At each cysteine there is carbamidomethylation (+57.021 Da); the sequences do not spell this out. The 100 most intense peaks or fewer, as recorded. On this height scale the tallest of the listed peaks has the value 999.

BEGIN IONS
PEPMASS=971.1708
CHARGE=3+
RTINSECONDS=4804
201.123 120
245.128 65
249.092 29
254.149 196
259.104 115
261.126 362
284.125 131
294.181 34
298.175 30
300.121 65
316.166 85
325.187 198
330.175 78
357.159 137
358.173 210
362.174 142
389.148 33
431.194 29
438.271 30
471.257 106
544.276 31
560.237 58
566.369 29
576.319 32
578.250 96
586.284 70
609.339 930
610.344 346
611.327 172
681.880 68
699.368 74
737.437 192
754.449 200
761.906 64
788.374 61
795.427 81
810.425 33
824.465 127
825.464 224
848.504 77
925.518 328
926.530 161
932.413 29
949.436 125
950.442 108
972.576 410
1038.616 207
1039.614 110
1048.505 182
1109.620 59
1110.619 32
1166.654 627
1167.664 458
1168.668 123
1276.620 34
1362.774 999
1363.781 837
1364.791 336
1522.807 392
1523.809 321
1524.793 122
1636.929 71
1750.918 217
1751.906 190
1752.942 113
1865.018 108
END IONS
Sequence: LM(+15.99)TSELSGNVIDICPVGALTSKPFAFK 99%
Mods: oxidation on M2
Chemical formula: C130H211N31O40S2
Monoisotopic mass: 2910.4871 Da
Precursor mass error: +1.2 ppm
Intensity explained: 76%
Cleavages seen: 16 of 26
Observed mass: 2910.491 Da
Marked peaks:
- 1362.774: y_13+
- 609.339: y_5+
- 1363.781: y_13+ iso1
- 1166.654: y_11+
- 1167.664: y_11+ iso1
- 1522.807: y_14+
- 261.126: b_2+
- 610.344: y_5+ iso1
- 1364.791: y_13+ iso2
- 925.518: y_8+
- 1523.809: y_14+ iso1
- 1750.918: y_16+
- 358.173: SGNV internal
- 325.187: PVGA internal
- 254.149: PVG internal
- 737.437: y_6+
- 1048.505: b_10+
- 926.530: y_8+ iso1
- 362.174: b_3+
- 357.159: CPV internal
- 824.465: y_7+
- 949.436: b_9+
- 1168.668: y_11+ iso2
- 201.123: LS internal
- 259.104: SGN internal
- 950.442: b_9+ iso1
- 578.250: b_5+
- 316.166: PFA internal
- 245.128: PF internal
- 761.906: y_14++
- 1109.620: y_10+
- 560.237: b_5-H2O+
- 1276.620: b_12+
- 294.181: y_2+
- 389.148: DIC internal
- 1110.619: y_10+ iso1
- 298.175: b_3-CH4SO+
- 438.271: PVGAL internal
- 249.092: M(+15.99)T internal
- 932.413: b_9-NH3+
- 431.194: b_4-H2O+

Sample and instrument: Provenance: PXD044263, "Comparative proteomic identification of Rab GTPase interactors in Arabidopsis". The sample material stems from Arabidopsis thaliana. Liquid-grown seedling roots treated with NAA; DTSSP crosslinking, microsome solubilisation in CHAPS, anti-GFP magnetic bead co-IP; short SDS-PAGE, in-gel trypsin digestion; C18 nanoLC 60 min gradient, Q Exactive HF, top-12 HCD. Sample details: strain: Col-0; material: roots; treatment: naphthyl acetic acid; dose: 5 µM; time: 3 days after treatment (17 days growth); medium: 0.3x Murashige and Skoog, 1% sucrose, liquid; extract: anti-GFP co-immunoprecipitation of crosslinked microsomes. enzyme=trypsin.